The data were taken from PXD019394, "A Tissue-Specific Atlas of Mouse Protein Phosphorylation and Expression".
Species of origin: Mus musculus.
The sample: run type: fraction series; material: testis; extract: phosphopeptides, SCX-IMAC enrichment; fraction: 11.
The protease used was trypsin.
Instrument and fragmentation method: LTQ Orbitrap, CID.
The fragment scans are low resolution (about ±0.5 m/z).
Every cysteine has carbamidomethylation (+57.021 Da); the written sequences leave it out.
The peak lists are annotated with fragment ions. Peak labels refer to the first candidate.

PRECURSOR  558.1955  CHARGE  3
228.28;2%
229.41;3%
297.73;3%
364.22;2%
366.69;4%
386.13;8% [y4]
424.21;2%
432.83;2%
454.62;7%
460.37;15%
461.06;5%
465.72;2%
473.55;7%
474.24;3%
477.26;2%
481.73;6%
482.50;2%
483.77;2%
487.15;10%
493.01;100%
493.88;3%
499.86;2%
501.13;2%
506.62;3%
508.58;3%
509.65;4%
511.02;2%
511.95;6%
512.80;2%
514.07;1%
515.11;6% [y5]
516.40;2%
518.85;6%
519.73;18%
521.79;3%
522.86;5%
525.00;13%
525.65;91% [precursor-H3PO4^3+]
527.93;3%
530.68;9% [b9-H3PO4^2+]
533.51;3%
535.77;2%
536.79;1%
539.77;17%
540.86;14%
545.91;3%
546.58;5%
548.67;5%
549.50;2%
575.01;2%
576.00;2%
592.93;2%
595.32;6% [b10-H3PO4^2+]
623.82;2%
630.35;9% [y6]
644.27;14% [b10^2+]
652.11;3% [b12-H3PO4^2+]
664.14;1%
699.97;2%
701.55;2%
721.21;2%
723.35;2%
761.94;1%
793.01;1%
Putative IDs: {"ARKAS(ph)S(ph)S(ph)DDEGGPR": "probable"}
PTMs: phosphorylation on S5, phosphorylation on S6 and phosphorylation on S7
Formula: C55H96N21O33P3
Calculated mass: 1671.5692 Da
Precursor mass error: -2.7 ppm
Bonds covered: 3 of 13
Protein: A-kinase anchor protein 12 (Akap12, Q9WTQ5)
Position in protein: 678-691
Organism: Mus musculus
Precursor neutral mass: 1671.565 Da
Order taken from the database: A1-D8, G11-R14